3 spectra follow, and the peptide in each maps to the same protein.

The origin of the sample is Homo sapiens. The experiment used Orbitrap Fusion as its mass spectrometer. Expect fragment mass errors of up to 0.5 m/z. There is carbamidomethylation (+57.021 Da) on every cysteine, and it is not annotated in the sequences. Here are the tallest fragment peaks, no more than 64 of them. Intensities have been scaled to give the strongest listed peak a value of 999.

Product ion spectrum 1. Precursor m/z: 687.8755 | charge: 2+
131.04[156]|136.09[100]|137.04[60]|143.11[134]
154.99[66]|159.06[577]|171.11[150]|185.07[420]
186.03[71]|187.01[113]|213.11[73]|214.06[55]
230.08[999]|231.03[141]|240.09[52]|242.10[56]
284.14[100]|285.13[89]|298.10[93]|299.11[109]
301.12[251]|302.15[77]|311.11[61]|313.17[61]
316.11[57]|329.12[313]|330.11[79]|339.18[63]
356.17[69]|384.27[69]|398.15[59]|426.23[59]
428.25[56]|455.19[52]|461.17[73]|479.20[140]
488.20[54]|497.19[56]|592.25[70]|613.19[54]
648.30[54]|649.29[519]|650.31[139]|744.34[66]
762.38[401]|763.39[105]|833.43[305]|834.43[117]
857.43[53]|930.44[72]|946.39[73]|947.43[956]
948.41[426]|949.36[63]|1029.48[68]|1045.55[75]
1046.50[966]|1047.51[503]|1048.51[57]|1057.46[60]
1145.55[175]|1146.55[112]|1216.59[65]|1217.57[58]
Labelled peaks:
mz,ion
185.07,y1
316.11,y2
479.20,y3
592.25,y4
649.29,y5
762.38,y6
833.43,y7
947.43,y8
1046.50,y9
1145.55,y10
1216.59,y11
159.06,b2
230.08,b3
329.12,b4
428.25,b5
613.19,b7
298.10,y2-H2O
299.11,y2-NH3
461.17,y3-H2O
744.34,y6-H2O
930.44,y8-NH3
1029.48,y9-NH3
311.11,b4-H2O
131.04,a2
301.12,a4
136.09,imm Y
650.31,y5 isotope
763.39,y6 isotope
834.43,y7 isotope
948.41,y8 isotope
1047.51,y9 isotope
1146.55,y10 isotope
1217.57,y11 isotope
First choice: SAAVVNAIGLYMR[Label:13C(6)15N(4)], probability 99%

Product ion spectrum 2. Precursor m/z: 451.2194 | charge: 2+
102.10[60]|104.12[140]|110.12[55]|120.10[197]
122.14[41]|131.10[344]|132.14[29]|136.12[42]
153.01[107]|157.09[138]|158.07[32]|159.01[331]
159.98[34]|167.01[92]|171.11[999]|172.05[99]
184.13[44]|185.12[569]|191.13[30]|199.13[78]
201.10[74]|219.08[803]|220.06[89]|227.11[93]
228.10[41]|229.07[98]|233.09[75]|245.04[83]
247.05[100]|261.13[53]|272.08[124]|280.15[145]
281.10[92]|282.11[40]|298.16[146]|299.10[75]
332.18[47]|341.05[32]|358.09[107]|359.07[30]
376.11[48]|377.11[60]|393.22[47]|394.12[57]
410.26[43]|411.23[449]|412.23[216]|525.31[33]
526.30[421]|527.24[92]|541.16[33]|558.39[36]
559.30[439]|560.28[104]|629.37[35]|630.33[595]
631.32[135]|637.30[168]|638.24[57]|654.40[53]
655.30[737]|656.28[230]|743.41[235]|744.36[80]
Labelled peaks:
mz,ion
185.12,y1
298.16,y2
411.23,y3
526.30,y4
655.30,y5
247.05,b2
376.11,b3
167.01,y1-H2O
280.15,y2-H2O
393.22,y3-H2O
637.30,y5-H2O
229.07,b2-H2O
358.09,b3-H2O
219.08,a2
104.12,imm M
527.24,y4 isotope
656.28,y5 isotope
First choice: DMEDLLR[Label:13C(6)15N(4)], probability 99%

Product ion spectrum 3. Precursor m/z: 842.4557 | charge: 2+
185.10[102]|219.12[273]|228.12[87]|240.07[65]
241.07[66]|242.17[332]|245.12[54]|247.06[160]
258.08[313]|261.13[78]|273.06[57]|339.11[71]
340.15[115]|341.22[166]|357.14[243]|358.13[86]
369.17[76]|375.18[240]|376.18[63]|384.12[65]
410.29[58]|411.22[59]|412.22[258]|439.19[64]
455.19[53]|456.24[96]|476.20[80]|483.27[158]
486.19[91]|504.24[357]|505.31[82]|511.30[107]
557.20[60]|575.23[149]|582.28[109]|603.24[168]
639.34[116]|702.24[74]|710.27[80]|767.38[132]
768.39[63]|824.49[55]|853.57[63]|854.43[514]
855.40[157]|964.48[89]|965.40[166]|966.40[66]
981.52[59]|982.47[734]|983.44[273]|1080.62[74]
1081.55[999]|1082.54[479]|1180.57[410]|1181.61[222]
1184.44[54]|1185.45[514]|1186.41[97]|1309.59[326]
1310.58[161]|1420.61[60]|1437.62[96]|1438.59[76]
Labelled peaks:
mz,ion
185.10,y1
242.17,y2
341.22,y3
412.22,y4
511.30,y5
639.34,y6
767.38,y7
384.12,y7 2+
854.43,y8
982.47,y9
1081.55,y10
1180.57,y11
1309.59,y12
1437.62,y13
247.06,b2
375.18,b3
504.24,b4
603.24,b5
702.24,b6
964.48,y9-H2O
965.40,y9-NH3
1420.61,y13-NH3
357.14,b3-H2O
486.19,b4-H2O
219.12,a2
476.20,a4
575.23,a5
376.18,b3 isotope
505.31,b4 isotope
768.39,y7 isotope
855.40,y8 isotope
966.40,y9-NH3 isotope
983.44,y9 isotope
1082.54,y10 isotope
1181.61,y11 isotope
1310.58,y12 isotope
1438.59,y13 isotope
First choice: FVQEVVQSQQVAVGR[Label:13C(6)15N(4)], probability 99%

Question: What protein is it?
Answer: Rho guanine nucleotide exchange factor 1 (ARHGEF1, Q92888).

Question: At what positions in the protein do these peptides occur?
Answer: FVQEVVQSQQVAVGR (138-152), SAAVVNAIGLYMR (215-227), DMEDLLR (608-614).

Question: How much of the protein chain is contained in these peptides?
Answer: Covered: 35 of 912 residues = 4%.